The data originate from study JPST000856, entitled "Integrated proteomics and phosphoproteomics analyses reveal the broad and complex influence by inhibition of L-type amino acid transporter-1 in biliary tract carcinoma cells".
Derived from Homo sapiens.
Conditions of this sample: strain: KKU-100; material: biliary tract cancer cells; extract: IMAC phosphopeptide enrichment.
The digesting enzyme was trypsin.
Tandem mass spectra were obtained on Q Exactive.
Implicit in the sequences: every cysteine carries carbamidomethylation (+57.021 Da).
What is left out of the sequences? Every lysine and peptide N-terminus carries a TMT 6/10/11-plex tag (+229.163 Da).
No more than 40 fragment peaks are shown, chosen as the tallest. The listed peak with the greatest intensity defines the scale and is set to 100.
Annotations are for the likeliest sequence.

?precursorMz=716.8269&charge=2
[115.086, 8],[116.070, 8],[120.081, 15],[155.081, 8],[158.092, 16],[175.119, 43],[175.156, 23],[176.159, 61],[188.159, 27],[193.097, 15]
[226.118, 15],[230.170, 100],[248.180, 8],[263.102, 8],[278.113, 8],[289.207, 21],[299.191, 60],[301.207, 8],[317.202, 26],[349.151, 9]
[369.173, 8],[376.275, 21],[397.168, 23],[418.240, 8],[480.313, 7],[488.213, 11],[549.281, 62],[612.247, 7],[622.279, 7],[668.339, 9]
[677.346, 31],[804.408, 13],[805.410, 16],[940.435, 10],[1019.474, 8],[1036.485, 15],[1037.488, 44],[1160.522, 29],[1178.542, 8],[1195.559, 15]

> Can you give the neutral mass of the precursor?
Taking the proton mass 1.00728 off the m/z and then multiplying by 2 gives 1431.639 Da.

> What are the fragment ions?
175.119 = y1 | 418.240 = y4 | 549.281 = y5 | 1036.485 = y10 | 397.168 = b1 | 622.279 = b4 | 158.092 = y1-NH3 | 369.173 = a1 | 226.118 = internal PGA | 488.213 = internal PGAFD | 120.081 = F immonium | 230.170 = intact tag

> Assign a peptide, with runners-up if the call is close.
S(ph)PGAFDMSGVR, confident, 99%

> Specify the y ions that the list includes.
y1, y4, y5 and y10.